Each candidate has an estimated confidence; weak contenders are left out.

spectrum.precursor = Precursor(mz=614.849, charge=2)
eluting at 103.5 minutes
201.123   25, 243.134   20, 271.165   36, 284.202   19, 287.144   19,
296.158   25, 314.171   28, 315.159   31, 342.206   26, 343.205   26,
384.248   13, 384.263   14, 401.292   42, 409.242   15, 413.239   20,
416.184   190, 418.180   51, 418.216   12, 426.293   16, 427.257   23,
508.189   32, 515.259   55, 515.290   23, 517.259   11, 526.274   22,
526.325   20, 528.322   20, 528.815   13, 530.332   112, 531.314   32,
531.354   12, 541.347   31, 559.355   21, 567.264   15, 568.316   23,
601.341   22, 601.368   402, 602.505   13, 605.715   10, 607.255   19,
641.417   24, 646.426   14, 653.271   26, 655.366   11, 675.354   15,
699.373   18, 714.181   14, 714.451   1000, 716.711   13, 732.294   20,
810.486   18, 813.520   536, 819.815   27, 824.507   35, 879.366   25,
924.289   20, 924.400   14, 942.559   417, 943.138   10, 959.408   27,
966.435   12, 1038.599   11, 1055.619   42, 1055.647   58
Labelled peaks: 401.292 -> y3, 530.332 -> y4, 601.368 -> y5, 714.451 -> y6, 813.520 -> y7, 942.559 -> y8, 1055.647 -> y9, 528.322 -> y9++, 287.144 -> b2, 416.184 -> b3, 515.259 -> b4, 699.373 -> b6, 384.263 -> y3-NH3, 1038.599 -> y9-NH3, 243.134 -> int IE, 296.158 -> int IAE-H2O, 314.171 -> int IAE, 413.239 -> int EVIA, 427.257 -> int IAEI
Peptide matches:
1. [Acetyl]-MIEVIAEILR - 90%
Chemical formula: C55H97N13O16S; Matched intensity: 76%; Bond coverage: 7 of 9; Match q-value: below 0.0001

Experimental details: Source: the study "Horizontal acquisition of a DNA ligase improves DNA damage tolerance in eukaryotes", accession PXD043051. In terms of species, the sample is from Adineta vaga. Conditions of this sample: material: whole animal soluble protein extract. Digestion: trypsin. Analysis was carried out on timsTOF Pro.